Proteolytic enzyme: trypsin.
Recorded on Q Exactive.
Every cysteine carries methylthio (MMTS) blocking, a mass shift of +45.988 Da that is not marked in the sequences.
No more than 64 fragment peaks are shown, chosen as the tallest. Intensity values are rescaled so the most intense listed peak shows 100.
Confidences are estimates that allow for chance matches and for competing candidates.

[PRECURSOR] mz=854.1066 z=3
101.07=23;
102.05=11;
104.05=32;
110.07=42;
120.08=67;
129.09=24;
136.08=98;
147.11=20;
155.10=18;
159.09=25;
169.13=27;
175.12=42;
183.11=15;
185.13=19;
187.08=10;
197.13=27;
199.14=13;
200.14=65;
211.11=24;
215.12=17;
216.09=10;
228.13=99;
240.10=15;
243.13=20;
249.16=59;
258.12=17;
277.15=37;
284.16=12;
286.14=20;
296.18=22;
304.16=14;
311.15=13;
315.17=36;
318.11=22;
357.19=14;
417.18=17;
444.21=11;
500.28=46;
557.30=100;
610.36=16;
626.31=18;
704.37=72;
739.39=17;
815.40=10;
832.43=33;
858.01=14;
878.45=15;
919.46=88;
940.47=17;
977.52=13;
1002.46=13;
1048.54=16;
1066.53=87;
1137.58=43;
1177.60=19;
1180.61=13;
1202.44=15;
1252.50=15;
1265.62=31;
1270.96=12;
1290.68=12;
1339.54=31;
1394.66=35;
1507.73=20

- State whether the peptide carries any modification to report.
  No, nothing to report.

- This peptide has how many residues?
  Number of residues: 23.

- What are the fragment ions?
  175.12 -> y1, 304.16 -> y2, 500.28 -> y4, 557.30 -> y5, 704.37 -> y6, 832.43 -> y7, 919.46 -> y8, 1066.53 -> y9, 1265.62 -> y11, 1394.66 -> y12, 228.13 -> b2, 315.17 -> b3, 610.36 -> b6, 940.47 -> b9, 815.40 -> y7-NH3, 211.11 -> b2-NH3, 284.16 -> internal-SPV, 444.21 -> internal-SNEL, 626.31 -> internal-PVVSNE, 101.07 -> imm Q, 120.08 -> imm F

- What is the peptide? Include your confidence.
  * NLSPVVSNELLEQAFSQFGPVER (confidence 99%)